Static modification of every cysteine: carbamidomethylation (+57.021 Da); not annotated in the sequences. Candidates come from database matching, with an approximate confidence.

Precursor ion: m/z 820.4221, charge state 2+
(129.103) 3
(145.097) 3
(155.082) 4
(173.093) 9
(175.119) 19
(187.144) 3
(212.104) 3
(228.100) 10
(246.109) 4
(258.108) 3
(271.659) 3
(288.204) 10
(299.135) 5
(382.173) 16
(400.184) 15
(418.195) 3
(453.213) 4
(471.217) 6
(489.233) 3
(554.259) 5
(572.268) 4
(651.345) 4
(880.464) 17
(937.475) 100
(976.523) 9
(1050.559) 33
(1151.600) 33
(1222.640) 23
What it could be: {"ATSGTATIGGTAYAELR": "50%", "ATSGTATIGGATYAELR": "50%"}
What each peak is, assuming the first: 145.097 [a2]; 155.082 [b2-H2O]; 173.093 [b2]; 175.119 [y1]; 228.100 [internal-TSG-H2O]; 246.109 [internal-TSG]; 288.204 [y2]; 299.135 [b4-H2O]; 400.184 [b5-H2O]; 418.195 [b5]; 471.217 [b6-H2O]; 489.233 [b6]; 572.268 [b7-H2O]; 651.345 [y5]; 880.464 [y8]; 937.475 [y9]; 1050.559 [y10]; 1151.600 [y11]; 1222.640 [y12]

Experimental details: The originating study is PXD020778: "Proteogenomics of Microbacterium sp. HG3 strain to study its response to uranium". Derived from Microbacterium sp. Enzymatic digestion was performed using trypsin. For these measurements the instrument was Q Exactive HF.